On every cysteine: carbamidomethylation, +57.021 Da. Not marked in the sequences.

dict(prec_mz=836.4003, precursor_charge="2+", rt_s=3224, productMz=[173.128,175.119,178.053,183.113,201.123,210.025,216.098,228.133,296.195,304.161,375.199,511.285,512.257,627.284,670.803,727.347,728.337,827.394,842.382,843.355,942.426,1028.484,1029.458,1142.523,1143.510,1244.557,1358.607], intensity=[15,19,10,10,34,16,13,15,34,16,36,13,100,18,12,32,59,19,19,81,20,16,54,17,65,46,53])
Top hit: VTINTNSVDTN[Deamidated]HAER [almost certain, 99%]
Mass error: +0.0 ppm
Matched intensity: 83%
Bond coverage: 12 of 14
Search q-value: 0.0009
Source protein: UPF0312 protein PA0423 (PA0423, Q9I690)
Location: 74-88
Explained peaks:
y(1)	175.12
y(2)	304.16
y(3)	375.20
y(4)	512.26
y(5)	627.28
y(6)	728.34
y(7)	843.36
y(8)	942.43
y(9)	1029.46
y(10)	1143.51
y(11)	1244.56
b(2)	201.12
b(2)-H2O	183.11
b(3)-H2O	296.20
b(5)-H2O	511.29
b(10)-NH3	1028.48
b(11)-H2O	1142.52
a(2)	173.13
precursor-H2O++	827.39
int(NT)	216.10
int(IN)	228.13

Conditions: The sample derives from Pseudomonas aeruginosa PAO1. Conditions of this sample: strain: PAO1; material: cell lysate; medium: iron-starvation medium. The digest was prepared with trypsin. Spectrometer: Q Exactive.